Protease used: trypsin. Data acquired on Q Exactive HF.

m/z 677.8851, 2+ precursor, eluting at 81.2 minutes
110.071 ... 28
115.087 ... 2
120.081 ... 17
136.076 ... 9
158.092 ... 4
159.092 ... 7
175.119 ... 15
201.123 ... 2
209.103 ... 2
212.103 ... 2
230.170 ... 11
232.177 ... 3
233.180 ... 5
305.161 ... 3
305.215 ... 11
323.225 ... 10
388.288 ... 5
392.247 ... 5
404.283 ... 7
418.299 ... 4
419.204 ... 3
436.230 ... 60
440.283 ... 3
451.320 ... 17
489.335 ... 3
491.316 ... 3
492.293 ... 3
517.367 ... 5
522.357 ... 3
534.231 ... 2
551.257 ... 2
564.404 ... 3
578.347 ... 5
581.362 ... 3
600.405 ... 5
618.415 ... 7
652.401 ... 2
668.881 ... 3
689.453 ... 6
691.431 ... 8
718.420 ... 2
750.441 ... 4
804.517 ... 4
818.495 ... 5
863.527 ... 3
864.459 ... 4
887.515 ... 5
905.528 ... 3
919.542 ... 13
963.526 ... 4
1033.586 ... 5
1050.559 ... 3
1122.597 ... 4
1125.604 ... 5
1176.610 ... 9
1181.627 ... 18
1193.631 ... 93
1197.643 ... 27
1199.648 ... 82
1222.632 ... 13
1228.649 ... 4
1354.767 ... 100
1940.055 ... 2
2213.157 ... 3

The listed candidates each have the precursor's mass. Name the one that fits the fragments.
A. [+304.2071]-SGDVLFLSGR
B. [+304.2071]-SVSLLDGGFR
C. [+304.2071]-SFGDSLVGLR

The peptide is [+304.2071]-SVSLLDGGFR (B). Count of matched b and y ions: 3 for A, 12 for B and 3 for C.

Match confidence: 99%
Fragment matches: y1 at 175.12 | y4 at 436.23 | y5 at 551.26 | y8 at 864.46 | y9 at 963.53 | b1 at 392.25 | b2 at 491.32 | b3 at 578.35 | b4 at 691.43 | b5 at 804.52 | b6 at 919.54 | b8 at 1033.59 | y1-NH3 at 158.09 | y2-NH3 at 305.16 | y4-NH3 at 419.20 | y5-NH3 at 534.23 | parent-H2O 2+ at 668.88 | parent at 1354.77 | imm. F at 120.08 | whole tag at 305.22